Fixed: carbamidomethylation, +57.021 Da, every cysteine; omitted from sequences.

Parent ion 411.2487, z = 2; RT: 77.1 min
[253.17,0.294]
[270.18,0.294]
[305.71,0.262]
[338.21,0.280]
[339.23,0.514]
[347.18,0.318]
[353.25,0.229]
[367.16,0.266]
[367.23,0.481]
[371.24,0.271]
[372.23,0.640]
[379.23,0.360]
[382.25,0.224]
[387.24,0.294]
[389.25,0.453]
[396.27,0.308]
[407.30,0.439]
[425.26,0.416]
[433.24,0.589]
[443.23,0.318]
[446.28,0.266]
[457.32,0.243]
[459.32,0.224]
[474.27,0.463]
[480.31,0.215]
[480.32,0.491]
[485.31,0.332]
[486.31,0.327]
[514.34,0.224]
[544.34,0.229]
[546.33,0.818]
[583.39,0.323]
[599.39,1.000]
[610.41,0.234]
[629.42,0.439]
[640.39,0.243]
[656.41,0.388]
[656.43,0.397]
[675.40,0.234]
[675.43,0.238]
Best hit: FKLPLGF (confidence 0.98)
Monoisotopic mass: 820.4847 Da | Precursor error: -2.3 ppm | Explained intensity: 31% | Backbone bonds with an ion: 5 of 6 | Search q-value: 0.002 | From protein: DUF3570 domain-containing protein (SAMN05444388_12510, A0A1M5W928) | Position in protein: 254-260 | Termini: one end was not made by the enzyme
Ion assignments:
b3-H2O 371.24
b3-NH3 372.23
b3 389.25
y4 433.24
b4 486.31
y5 546.33
b5 599.39
b6 656.41

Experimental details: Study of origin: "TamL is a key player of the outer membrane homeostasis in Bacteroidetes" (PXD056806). Sample species: Flavobacterium johnsoniae. The sample: medium: CYE medium. Proteolytic enzyme: trypsin. Tandem mass spectra were obtained on timsTOF Pro.